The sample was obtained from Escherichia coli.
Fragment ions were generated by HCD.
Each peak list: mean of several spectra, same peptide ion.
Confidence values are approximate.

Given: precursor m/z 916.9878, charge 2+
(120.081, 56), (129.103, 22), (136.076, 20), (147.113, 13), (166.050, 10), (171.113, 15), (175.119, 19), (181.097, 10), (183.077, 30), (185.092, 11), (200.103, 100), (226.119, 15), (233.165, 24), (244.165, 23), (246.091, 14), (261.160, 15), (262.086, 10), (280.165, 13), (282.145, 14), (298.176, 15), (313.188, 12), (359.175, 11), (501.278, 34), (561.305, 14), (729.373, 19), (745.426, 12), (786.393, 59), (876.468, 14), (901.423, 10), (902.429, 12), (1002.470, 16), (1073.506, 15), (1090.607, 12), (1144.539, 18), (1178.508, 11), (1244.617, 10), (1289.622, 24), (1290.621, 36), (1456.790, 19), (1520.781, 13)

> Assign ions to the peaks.
129.103,y1-H2O
147.113,y1
183.077,b2-NH3
200.103,b2
244.165,y2
313.188,b3
561.305,y5
745.426,y7
876.468,y8
1090.607,y10
1456.790,y14-CH4SO
1520.781,y14

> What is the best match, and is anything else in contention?
AQLPTTMTLMALGM(+15.99)LPK (confident)

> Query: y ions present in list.
y1, y2, y5, y7, y8, y10 and y14.